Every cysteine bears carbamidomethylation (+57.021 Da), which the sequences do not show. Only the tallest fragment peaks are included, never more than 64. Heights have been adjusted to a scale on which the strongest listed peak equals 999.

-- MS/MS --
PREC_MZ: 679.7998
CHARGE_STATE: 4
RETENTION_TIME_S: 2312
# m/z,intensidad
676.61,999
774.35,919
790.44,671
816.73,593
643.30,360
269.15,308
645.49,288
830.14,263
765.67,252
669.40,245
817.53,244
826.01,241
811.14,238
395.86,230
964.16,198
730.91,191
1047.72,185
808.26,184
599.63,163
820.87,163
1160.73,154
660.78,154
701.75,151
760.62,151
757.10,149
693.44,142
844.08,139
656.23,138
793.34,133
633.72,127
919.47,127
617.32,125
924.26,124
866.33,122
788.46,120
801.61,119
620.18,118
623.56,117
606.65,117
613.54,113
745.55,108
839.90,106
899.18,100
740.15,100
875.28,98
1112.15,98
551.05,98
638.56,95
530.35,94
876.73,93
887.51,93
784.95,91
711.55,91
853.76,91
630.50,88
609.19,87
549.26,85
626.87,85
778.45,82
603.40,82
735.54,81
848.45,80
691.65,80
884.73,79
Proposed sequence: MHKPESCSDGRVEHFEPYMSHR
Estimated confidence: confident
Other possibilities: none
Modifications: only the fixed ones; Formula: C114H170N36O36S3; Precursor error: -1.5 ppm; Share of listed intensity explained: 37%
Fragment annotation:
* 774.35 = y(19)^3
* 790.44 = y(6)
* 816.73 = y(20)^3 or b(14)-H2O^2
* 643.30 = b(11)^2
* 269.15 = b(2)
* 826.01 = b(14)^2
* 395.86 = y(6)^2
* 964.16 = b(16)^2
* 1047.72 = y(17)^2
* 1160.73 = y(19)^2
* 919.47 = y(7)
* 924.26 = y(15)^2
* 1112.15 = y(18)^2
* 530.35 = y(4)

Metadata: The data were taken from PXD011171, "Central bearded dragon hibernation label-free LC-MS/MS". The sample comes from Pogona vitticeps. The peptides result from digestion with trypsin. The experiment used Orbitrap Fusion Lumos as its mass spectrometer. MS2 resolution: low (0.5 m/z tolerance).